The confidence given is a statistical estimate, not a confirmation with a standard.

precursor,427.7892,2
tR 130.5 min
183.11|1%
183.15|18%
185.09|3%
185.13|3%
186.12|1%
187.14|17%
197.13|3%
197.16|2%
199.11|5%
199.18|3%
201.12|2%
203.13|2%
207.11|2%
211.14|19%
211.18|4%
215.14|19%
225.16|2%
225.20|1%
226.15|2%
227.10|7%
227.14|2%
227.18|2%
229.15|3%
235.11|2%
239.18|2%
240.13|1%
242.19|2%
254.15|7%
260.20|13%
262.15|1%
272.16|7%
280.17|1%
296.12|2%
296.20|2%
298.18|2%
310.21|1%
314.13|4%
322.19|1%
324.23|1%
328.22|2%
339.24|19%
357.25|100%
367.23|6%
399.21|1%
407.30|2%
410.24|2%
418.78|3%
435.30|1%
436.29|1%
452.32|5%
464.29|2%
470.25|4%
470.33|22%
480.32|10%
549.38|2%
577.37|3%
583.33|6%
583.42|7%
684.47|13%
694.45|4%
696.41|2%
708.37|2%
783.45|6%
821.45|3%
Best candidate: GLTLIPLK
Confidence: 0.99
Runners-up: none
Modified residues: none | Elemental formula: C41H75N9O10 | Matched intensity: 75% | Protein: SsrA-binding protein (smpB, Q8KEW8) | Position in protein: 106-113 | Organism: Chlorobaculum tepidum | Observed mass: 853.564 Da | Residues whose order the peaks leave open: G1-L2, L7-K8
Explained peaks: {"y2 +LK": 260.20, "y3 +P": 357.25, "y4 +I": 470.33, "y5 +L": 583.42, "y6 +T": 684.47, "b3 +GLT": 272.16, "y2-H2O": 242.19, "y3-H2O": 339.24, "y4-H2O": 452.32, "b3-H2O": 254.15, "b4-H2O": 367.23, "b5-H2O": 480.32, "b6-H2O": 577.37, "p-H2O²⁺": 418.78, "int. IP-CO": 183.15, "int. LT-CO": 187.14, "int. LT-H2O": 197.13, "int. LI-CO": 199.18, "int. IP": 211.14, "int. LT": 215.14, "int. LI": 227.18, "int. LTL-H2O": 310.21, "int. LIP": 324.23, "int. LTL": 328.22}

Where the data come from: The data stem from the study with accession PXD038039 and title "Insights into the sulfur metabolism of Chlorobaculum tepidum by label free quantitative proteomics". Sampled organism(s): Chlorobaculum tepidum TLS. Peptides were generated by digestion with trypsin. Fragmentation technique: HCD.